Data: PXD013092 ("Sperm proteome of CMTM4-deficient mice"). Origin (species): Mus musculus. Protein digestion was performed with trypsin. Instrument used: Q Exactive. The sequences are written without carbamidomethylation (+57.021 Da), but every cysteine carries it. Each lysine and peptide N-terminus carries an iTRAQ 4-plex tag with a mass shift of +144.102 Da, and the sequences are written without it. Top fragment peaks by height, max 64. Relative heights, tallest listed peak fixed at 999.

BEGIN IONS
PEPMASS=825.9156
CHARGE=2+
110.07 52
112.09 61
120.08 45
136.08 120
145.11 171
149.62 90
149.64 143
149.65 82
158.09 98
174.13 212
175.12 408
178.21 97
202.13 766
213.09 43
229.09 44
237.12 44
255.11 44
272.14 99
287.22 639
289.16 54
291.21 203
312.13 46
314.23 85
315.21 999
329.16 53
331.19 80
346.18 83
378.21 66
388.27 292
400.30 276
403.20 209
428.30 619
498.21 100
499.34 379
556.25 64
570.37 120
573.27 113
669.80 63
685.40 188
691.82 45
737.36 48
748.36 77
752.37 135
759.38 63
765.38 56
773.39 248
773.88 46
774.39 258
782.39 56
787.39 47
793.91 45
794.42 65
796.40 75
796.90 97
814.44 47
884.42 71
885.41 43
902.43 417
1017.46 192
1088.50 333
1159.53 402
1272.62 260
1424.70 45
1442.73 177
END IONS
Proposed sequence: GILAADESVGTM[Oxidation]GNR, uncertain, 55%; else GILAADESIGSM[Oxidation]GNR, outside chance, 35%
Different peptides fit this precursor.
Labelled peaks (first sequence):
| m/z | ion |
|---|---|
| 112.09 | imm R-NH3 |
| 145.11 | intact tag |
| 158.09 | y1-NH3 |
| 174.13 | a1 |
| 175.12 | y1 |
| 202.13 | b1 |
| 272.14 | y2-NH3 |
| 287.22 | a2 |
| 289.16 | y2 |
| 315.21 | b2 |
| 329.16 | y3-NH3 |
| 346.18 | y3 |
| 400.30 | a3 |
| 428.30 | b3 |
| 499.34 | b4 |
| 570.37 | b5 |
| 685.40 | b6 |
| 773.39 | y8-CH4SO |
| 793.91 | precursor-CH4SO²⁺ |
| 794.42 | precursor-CH4SO²⁺+i |
| 814.44 | b7 |
| 902.43 | y9-CH4SO |
| 1017.46 | y10-CH4SO |
| 1088.50 | y11-CH4SO |
| 1159.53 | y12-CH4SO |
| 1272.62 | y13-CH4SO |